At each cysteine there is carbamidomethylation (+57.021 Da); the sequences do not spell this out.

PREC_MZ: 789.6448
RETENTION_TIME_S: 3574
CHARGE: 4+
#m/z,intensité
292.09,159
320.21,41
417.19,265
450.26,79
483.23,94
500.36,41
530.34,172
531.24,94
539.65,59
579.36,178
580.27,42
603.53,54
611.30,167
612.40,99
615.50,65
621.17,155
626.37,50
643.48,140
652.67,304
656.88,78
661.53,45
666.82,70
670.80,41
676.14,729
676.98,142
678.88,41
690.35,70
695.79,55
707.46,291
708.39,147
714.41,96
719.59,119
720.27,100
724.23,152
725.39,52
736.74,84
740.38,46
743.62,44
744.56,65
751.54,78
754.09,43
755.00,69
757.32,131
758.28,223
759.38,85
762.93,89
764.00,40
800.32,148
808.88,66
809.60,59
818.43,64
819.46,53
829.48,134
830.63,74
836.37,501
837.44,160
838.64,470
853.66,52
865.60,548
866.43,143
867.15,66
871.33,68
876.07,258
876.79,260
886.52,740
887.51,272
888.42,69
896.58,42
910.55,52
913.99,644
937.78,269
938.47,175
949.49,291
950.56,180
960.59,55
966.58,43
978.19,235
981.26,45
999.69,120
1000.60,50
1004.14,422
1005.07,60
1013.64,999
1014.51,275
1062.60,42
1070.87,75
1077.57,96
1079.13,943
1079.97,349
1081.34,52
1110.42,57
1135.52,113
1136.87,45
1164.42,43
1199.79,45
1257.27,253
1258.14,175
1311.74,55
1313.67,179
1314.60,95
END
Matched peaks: 417.19 [y4], 530.34 [y5 +L], 643.48 [y6 +I], 758.28 [y7 +D], 829.48 [y8 +A], 886.52 [y9 +G], 999.69 [y10 +L], 938.47 [y18^2+], 808.88 [b14^2+], 865.60 [b15^2+ +L], 978.19 [b17^2+ +PQ], 652.67 [b17^3+], 1013.64 [b18^2+ +A], 676.14 [b18^3+], 1079.13 [b19^2+ +M], 1257.27 [b23^2+], 838.64 [b23^3+], 1313.67 [b24^2+ +I], 1004.14 [b28^3+], 1311.74 [y13-H2O], 913.99 [b16^2+ or b25^3+], 1135.52 [b20^2+ or b10-NH3], 759.38 [y7 iso1], 830.63 [y8 iso1], 887.51 [y9 iso1], 1000.60 [y10 iso1]
Top candidate: (+26)-ENGFEHPSEVQHQALPQAMLGADILAQAK, probability 0.55 or anything else, probability 0.45

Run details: This one is from Trypanosoma cruzi Dm28c. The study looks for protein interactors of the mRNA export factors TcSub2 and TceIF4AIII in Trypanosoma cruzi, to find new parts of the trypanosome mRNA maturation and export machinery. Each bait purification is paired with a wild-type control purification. The sample: strain: Dm28c; treatment: pull-down bait TcSub2. The protease here was trypsin. MS used: LTQ Orbitrap XL ETD. Fragment tolerance: 0.5 m/z.